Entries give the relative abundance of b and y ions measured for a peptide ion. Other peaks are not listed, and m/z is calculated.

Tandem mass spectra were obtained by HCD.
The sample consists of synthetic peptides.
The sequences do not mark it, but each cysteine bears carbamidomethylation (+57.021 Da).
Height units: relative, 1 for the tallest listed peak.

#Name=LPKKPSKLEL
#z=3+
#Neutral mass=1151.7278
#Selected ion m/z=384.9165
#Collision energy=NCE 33
# m/z (Th)	Int.	Annotation
686.41	1.000	y6
814.50	0.520	y7
132.10	0.340	y1
520.33	0.260	y9(2+)
390.26	0.160	b7(2+)
502.32	0.130	y4
589.36	0.120	y5
942.60	0.120	y8
779.51	0.100	b7
211.14	0.070	b2
261.14	0.070	y2
511.32	0.070	b9(2+)
326.21	0.060	b6(2+)
407.76	0.060	y7(2+)
471.80	0.060	y8(2+)
295.18	0.050	y5(2+)
343.71	0.050	y6(2+)
374.23	0.040	y3
467.33	0.040	b4

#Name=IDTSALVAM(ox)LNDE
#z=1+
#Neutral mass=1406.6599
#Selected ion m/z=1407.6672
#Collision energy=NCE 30
# m/z (Th)	Int.	Annotation
488.24	1.000	b5
601.32	0.480	b6
490.21	0.310	y4
771.42	0.280	b8
700.39	0.270	b7
918.46	0.200	b9
637.25	0.170	y5
377.13	0.130	y3
708.29	0.130	y6
330.17	0.080	b3
920.44	0.070	y8
229.12	0.060	b2

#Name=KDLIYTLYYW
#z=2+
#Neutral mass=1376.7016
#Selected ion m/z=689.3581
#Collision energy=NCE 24
# m/z (Th)	Int.	Annotation
368.16	1.000	y2
205.10	0.850	y1
1010.56	0.840	b8
1173.62	0.640	b9
847.49	0.290	b7
470.30	0.210	b4
633.36	0.160	b5
531.22	0.110	y3
734.41	0.080	b6
908.42	0.080	y6
505.78	0.060	b8(2+)
745.36	0.060	y5
244.13	0.040	b2
357.21	0.040	b3
587.31	0.030	b9(2+)
644.31	0.030	y4
424.25	0.020	b7(2+)

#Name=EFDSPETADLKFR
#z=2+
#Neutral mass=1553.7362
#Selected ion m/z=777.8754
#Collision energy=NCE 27
# m/z (Th)	Int.	Annotation
1076.57	1.000	y9
538.79	0.610	y9(2+)
582.31	0.590	y10(2+)
639.82	0.270	y11(2+)
850.48	0.260	y7
1278.63	0.210	y11
1163.61	0.200	y10
563.37	0.190	y4
678.39	0.180	y5
749.43	0.170	y6
713.35	0.140	y12(2+)
979.52	0.130	y8
392.15	0.120	b3
479.18	0.110	b4
277.12	0.100	b2
322.19	0.100	y2
175.12	0.080	y1
450.28	0.080	y3
992.38	0.040	b9
705.27	0.020	b6
806.32	0.020	b7
425.74	0.010	y7(2+)
877.36	0.010	b8
1380.63	0.010	b12

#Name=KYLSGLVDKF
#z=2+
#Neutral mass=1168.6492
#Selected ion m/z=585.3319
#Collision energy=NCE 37
# m/z (Th)	Int.	Annotation
294.18	1.000	y2
409.21	0.786	y3
662.39	0.714	b6
765.41	0.571	y7
878.50	0.571	y8
876.48	0.500	b8
405.25	0.429	b3
761.46	0.429	b7
166.09	0.357	y1
292.17	0.357	b2
508.28	0.357	y4
1041.56	0.357	y9
549.30	0.286	b5
492.28	0.214	b4
678.38	0.214	y6

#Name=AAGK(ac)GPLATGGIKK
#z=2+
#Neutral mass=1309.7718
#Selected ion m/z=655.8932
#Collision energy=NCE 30
# m/z (Th)	Int.	Annotation
941.58	1.000	y10
584.86	0.460	y12(2+)
884.56	0.440	y9
370.21	0.200	b4
556.35	0.160	y11(2+)
674.42	0.160	y7
603.38	0.140	y6
620.37	0.140	y13(2+)
427.23	0.100	b5
502.33	0.090	y5
143.08	0.080	b2
471.29	0.080	y10(2+)
1168.70	0.080	y12
147.11	0.070	y1
275.21	0.070	y2
442.78	0.040	y9(2+)
787.50	0.040	y8
200.10	0.030	b3
637.37	0.030	b7
445.31	0.020	y4
708.40	0.020	b8
809.45	0.020	b9
1036.58	0.020	b12

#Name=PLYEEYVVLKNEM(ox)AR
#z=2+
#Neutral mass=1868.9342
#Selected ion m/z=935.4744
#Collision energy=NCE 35
# m/z (Th)	Int.	Annotation
211.14	1.000	b2
976.52	0.530	y8
503.25	0.470	b4
374.21	0.450	b3
632.29	0.440	b5
877.46	0.400	y7
795.36	0.390	b6
764.37	0.320	y6
175.12	0.300	y1
1075.59	0.280	y9
1238.66	0.230	y10
636.28	0.220	y5
894.42	0.170	b7
830.41	0.120	y13(2+)
1367.70	0.120	y11
246.16	0.110	y2
1496.74	0.110	y12
393.19	0.080	y3
993.49	0.080	b8
522.23	0.060	y4
619.83	0.050	y10(2+)
886.95	0.050	y14(2+)
1659.80	0.050	y13

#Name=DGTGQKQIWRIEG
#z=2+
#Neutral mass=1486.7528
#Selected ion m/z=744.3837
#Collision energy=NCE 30
# m/z (Th)	Int.	Annotation
686.87	1.000	y12(2+)
901.49	0.950	y7
660.35	0.780	y5
1029.58	0.560	y8
773.43	0.540	y6
474.27	0.490	y4
585.80	0.420	b10(2+)
706.87	0.310	b12(2+)
715.34	0.300	b7
642.35	0.280	b11(2+)
658.36	0.260	y11(2+)
607.84	0.240	y10(2+)
274.10	0.220	b3
331.12	0.210	b4
828.42	0.210	b8
459.18	0.200	b5
515.30	0.130	y8(2+)
1214.66	0.100	y10
318.17	0.090	y3
173.06	0.080	b2
579.32	0.080	y9(2+)

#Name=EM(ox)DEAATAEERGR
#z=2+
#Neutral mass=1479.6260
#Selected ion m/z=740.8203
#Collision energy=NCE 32
# m/z (Th)	Int.	Annotation
545.27	1.000	y10(2+)
480.75	0.290	y9(2+)
676.30	0.150	y12(2+)
602.78	0.140	y11(2+)
388.24	0.120	y3
818.41	0.120	y7
517.28	0.110	y4
232.14	0.090	y2
960.49	0.090	y9
175.12	0.060	y1
277.09	0.060	b2
445.23	0.060	y8(2+)
889.45	0.050	y8